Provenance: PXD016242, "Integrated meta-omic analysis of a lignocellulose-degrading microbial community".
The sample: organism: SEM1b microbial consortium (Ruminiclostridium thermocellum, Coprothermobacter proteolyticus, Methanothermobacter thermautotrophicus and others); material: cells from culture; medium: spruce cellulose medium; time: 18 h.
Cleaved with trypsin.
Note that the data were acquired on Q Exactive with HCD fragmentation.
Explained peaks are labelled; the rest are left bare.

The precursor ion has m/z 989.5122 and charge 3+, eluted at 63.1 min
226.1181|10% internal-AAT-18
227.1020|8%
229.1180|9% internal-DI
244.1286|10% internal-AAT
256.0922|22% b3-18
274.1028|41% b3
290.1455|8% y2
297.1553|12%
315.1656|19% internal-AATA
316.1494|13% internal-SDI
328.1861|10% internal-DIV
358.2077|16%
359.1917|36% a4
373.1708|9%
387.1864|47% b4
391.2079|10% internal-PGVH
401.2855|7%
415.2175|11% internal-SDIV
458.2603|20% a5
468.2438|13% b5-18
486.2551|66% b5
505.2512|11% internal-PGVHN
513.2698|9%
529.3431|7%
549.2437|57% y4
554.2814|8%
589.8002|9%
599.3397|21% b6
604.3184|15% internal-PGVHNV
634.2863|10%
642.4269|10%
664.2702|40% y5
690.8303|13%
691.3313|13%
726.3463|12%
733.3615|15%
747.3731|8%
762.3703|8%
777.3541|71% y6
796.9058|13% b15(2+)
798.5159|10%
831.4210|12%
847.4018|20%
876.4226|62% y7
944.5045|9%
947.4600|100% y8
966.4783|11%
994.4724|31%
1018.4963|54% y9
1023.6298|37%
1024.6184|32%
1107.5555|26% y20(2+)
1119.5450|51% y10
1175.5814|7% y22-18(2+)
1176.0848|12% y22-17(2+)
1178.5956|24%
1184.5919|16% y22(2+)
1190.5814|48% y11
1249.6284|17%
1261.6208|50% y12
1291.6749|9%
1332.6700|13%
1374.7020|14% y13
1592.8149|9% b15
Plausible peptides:
1) ASDIVIPGVHNVENFLAATAAVIDC[Carbamidomethyl]VDR: high
Mods: carbamidomethylation on C25
Elemental formula: C129H208N36O42S
Theoretical neutral mass: 2965.4968 Da
Intensity explained: 72%